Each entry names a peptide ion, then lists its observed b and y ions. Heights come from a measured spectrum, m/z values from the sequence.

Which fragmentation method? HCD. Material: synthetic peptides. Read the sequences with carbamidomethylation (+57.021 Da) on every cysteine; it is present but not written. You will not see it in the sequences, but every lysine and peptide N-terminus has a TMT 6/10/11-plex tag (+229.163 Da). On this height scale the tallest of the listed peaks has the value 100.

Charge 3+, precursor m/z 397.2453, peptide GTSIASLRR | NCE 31
• (166.11, 2) = y2²⁺
• (175.12, 77) = y1
• (222.66, 5) = y3²⁺
• (266.17, 7) = y4²⁺
• (287.19, 5) = b1
• (301.69, 13) = y5²⁺
• (331.22, 5) = y2
• (358.23, 5) = y6²⁺
• (388.24, 15) = b2
• (401.75, 6) = y7²⁺
• (444.30, 5) = y3
• (452.27, 8) = y8²⁺
• (475.27, 100) = b3
• (508.31, 26) = b8²⁺
• (531.34, 15) = y4
• (588.36, 36) = b4
• (602.37, 13) = y5
• (659.39, 12) = b5
• (715.46, 2) = y6
• (746.42, 8) = b6
• (859.51, 2) = b7

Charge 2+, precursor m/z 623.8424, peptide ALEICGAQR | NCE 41
• (175.12, 53) = y1
• (301.21, 41) = b1
• (303.18, 5) = y2
• (374.21, 3) = y3
• (414.29, 27) = b2
• (431.24, 11) = y4
• (543.33, 100) = b3
• (591.27, 11) = y5
• (656.42, 29) = b4
• (704.35, 29) = y6
• (816.45, 15) = b5
• (833.39, 13) = y7
• (873.47, 24) = b6
• (944.51, 10) = b7
• (946.48, 19) = y8

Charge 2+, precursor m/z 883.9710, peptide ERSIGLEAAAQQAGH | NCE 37
• (156.08, 100) = y1
• (213.10, 64) = y2
• (284.14, 35) = y3
• (359.21, 3) = b1
• (412.19, 5) = y4
• (507.79, 11) = b7²⁺
• (515.31, 7) = b2
• (540.25, 4) = y5
• (543.31, 16) = b8²⁺
• (578.83, 32) = b9²⁺
• (602.35, 3) = b3
• (611.29, 6) = y6
• (614.35, 24) = b10²⁺
• (678.38, 39) = b11²⁺
• (682.33, 3) = y7
• (715.43, 3) = b4
• (742.41, 31) = b12²⁺
• (753.36, 4) = y8
• (772.45, 4) = b5
• (777.93, 8) = b13²⁺
• (806.44, 8) = b14²⁺
• (885.54, 6) = b6
• (1014.58, 23) = b7
• (1085.62, 9) = b8
• (1156.65, 14) = b9
• (1227.69, 18) = b10
• (1355.75, 18) = b11
• (1483.81, 8) = b12
• (1554.84, 6) = b13
• (1611.87, 10) = b14

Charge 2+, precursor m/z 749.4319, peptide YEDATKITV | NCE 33
• (219.13, 2) = y2
• (393.23, 27) = b1
• (522.28, 23) = b2
• (583.83, 74) = b6²⁺
• (637.30, 85) = b3
• (640.37, 100) = b7²⁺
• (689.48, 12) = y4
• (690.89, 68) = b8²⁺
• (708.34, 10) = b4
• (790.52, 11) = y5
• (809.39, 11) = b5
• (861.56, 52) = y6
• (976.59, 15) = y7
• (1105.63, 16) = y8
• (1166.65, 1) = b6

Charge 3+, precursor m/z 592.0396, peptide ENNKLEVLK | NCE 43
• (359.21, 49) = b1
• (376.28, 100) = y1
• (472.78, 36) = b4²⁺
• (473.26, 24) = b2
• (489.36, 57) = y2
• (529.32, 27) = b5²⁺
• (587.30, 21) = b3
• (588.43, 37) = y3
• (593.85, 81) = b6²⁺
• (643.38, 23) = b7²⁺
• (651.43, 5) = y7²⁺
• (699.92, 10) = b8²⁺
• (708.45, 11) = y8²⁺
• (717.47, 30) = y4
• (830.55, 20) = y5
• (944.56, 3) = b4
• (1057.64, 3) = b5
• (1186.68, 7) = b6
• (1285.75, 2) = b7

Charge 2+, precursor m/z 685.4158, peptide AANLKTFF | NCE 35
• (301.21, 88) = b1
• (372.24, 52) = b2
• (478.82, 97) = b5²⁺
• (486.29, 65) = b3
• (529.34, 77) = b6²⁺
• (599.37, 44) = b4
• (602.88, 100) = b7²⁺
• (771.46, 42) = y4
• (884.54, 24) = y5
• (998.59, 26) = y6
• (1069.62, 34) = y7

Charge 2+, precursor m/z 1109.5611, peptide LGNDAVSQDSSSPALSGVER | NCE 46
• (175.12, 48) = y1
• (304.16, 5) = y2
• (343.25, 29) = b1
• (400.28, 14) = b2
• (403.23, 3) = y3
• (460.25, 9) = y4
• (514.32, 15) = b3
• (547.28, 9) = y5
• (629.35, 100) = b4
• (660.37, 5) = y6
• (700.38, 34) = b5
• (799.45, 17) = b6
• (828.46, 11) = y8
• (886.48, 6) = b7
• (915.49, 4) = y9
• (1002.52, 3) = y10
• (1014.54, 3) = b8
• (1089.55, 12) = y11
• (1129.57, 5) = b9

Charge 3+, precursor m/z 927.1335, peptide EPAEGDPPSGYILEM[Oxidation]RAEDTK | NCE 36
• (359.21, 54) = b1
• (376.28, 6) = y1
• (456.27, 2) = b2
• (474.77, 2) = y6²⁺
• (477.32, 33) = y2
• (527.30, 5) = b3
• (548.29, 4) = y7²⁺
• (592.35, 5) = y3
• (656.35, 8) = b4
• (713.37, 4) = b5
• (721.39, 2) = y4
• (792.43, 6) = y5
• (828.39, 100) = b6
• (925.45, 1) = b7
• (927.98, 6) = y14²⁺
• (976.50, 34) = y15²⁺
• (1062.53, 1) = y17²⁺
• (1095.57, 2) = y7
• (1152.04, 2) = b19²⁺
• (1166.55, 2) = b10
• (1211.09, 4) = y20²⁺
• (1329.62, 2) = b11

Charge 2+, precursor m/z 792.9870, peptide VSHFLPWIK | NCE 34
• (329.24, 32) = b1
• (376.28, 34) = y1
• (407.24, 2) = b5²⁺
• (416.27, 18) = b2
• (489.36, 14) = y2
• (548.81, 2) = b7²⁺
• (553.33, 25) = b3
• (585.36, 2) = y7²⁺
• (628.87, 2) = y8²⁺
• (675.44, 7) = y3
• (700.40, 43) = b4
• (772.49, 100) = y4
• (813.48, 54) = b5
• (885.58, 23) = y5
• (1032.64, 11) = y6
• (1096.61, 6) = b7
• (1169.70, 6) = y7
• (1209.70, 7) = b8
• (1256.74, 10) = y8

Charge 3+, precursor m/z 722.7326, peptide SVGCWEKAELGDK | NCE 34
• (317.20, 34) = b1
• (376.28, 100) = y1
• (416.27, 19) = b2
• (473.29, 11) = b3
• (491.30, 8) = y2
• (548.32, 36) = y3
• (609.88, 26) = y7²⁺
• (633.32, 12) = b4
• (653.35, 22) = b7²⁺
• (661.41, 31) = y4
• (674.40, 7) = y8²⁺
• (688.87, 15) = b8²⁺
• (753.39, 31) = b9²⁺
• (767.44, 8) = y9²⁺
• (790.45, 13) = y5
• (809.94, 12) = b10²⁺
• (819.40, 7) = b5
• (838.45, 3) = b11²⁺
• (847.45, 6) = y10²⁺
• (861.49, 19) = y6
• (875.96, 13) = y11²⁺
• (895.96, 23) = b12²⁺
• (925.50, 5) = y12²⁺
• (948.44, 9) = b6
• (1218.75, 3) = y7